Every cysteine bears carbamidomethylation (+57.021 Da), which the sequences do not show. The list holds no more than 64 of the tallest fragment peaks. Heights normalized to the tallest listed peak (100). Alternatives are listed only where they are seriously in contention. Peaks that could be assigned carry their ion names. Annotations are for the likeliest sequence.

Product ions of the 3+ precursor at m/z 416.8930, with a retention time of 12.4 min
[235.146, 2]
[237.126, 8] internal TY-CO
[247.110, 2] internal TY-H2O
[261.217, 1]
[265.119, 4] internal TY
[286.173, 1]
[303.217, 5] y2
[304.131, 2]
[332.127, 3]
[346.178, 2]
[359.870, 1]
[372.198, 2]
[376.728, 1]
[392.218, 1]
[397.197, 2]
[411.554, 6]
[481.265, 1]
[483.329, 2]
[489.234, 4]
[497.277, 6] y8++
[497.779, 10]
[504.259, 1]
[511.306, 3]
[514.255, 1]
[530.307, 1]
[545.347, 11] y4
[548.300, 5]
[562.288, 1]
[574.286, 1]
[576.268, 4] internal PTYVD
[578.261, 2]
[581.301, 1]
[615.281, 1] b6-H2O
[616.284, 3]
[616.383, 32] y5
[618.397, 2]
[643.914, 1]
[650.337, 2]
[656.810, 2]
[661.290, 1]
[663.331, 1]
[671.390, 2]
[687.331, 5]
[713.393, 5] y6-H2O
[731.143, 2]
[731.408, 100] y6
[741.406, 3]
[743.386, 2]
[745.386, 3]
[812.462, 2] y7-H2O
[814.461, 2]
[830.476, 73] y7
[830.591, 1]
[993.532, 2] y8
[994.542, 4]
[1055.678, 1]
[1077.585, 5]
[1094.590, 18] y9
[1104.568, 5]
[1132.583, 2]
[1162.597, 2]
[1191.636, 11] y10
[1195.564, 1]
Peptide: GPTYVDAEIKR, 0.99
Molecular formula: C55H89N15O18; Calculated mass: 1247.6510 Da; Explained intensity: 72%; Backbone bonds with an ion: 8 of 10; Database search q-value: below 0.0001; Precursor neutral mass: 1247.657 Da

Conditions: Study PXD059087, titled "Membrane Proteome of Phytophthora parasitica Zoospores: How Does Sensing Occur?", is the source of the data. Derived from Phytophthora nicotianae. Recorded for this sample: material: zoospore flagella membrane fraction; time: zoospore stage; medium: V8 liquid medium, then 2% water agar for 7 days, zoospores released in water; extract: membrane-enriched (Mem-PER), SDS-PAGE gel band in-gel tryptic digest. Peptides were produced with trypsin as the protease. Instrument of acquisition: timsTOF Pro.